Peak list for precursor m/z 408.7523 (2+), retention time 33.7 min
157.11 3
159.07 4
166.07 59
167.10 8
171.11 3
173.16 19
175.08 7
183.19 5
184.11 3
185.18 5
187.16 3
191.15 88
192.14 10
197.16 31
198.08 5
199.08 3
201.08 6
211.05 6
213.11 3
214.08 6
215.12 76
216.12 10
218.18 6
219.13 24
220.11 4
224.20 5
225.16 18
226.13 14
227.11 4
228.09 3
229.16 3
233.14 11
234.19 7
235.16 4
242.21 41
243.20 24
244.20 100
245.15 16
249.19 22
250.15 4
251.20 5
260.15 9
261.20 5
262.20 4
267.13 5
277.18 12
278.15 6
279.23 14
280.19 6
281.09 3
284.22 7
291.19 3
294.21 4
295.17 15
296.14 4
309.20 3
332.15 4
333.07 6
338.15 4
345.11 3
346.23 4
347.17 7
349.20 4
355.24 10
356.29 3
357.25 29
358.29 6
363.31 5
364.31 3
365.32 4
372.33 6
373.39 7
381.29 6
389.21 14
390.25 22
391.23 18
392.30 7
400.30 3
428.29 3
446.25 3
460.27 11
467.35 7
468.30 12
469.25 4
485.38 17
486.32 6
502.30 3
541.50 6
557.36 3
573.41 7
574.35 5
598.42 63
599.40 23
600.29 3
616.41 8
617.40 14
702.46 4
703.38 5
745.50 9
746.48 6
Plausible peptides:
  AFLQIPK: 65%
Labelled peaks: {"244.20": "y2", "191.15": "a2", "598.42": "y5", "357.25": "y3", "219.13": "b2", "599.40": "y5 isotope", "485.38": "y4", "468.30": "y4-NH3", "460.27": "b4", "745.50": "y6", "573.41": "b5", "486.32": "y4 isotope", "201.08": "b2-H2O", "358.29": "y3 isotope", "469.25": "y4-NH3 isotope", "332.15": "b3"}

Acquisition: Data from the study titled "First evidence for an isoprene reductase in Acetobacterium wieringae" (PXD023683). An anaerobic enrichment culture dominated by Acetobacterium wieringae (with a minor Comamonas sp.) was grown on H2/bicarbonate with or without isoprene to find proteins involved in isoprene reduction to methylbutene. Label-free comparative metaproteomics of replicate cultures from both conditions was combined with metagenome-assembled genomes. Conditions of this sample: organism: enrichment culture (Acetobacterium wieringae and Comamonas sp.); material: cells; medium: H2/bicarbonate minimal medium; treatment: isoprene; time: 10 days. Enzyme: trypsin. Which instrument and fragmentation? Orbitrap Fusion Lumos and HCD. The fragment scans are low resolution (about ±0.5 m/z).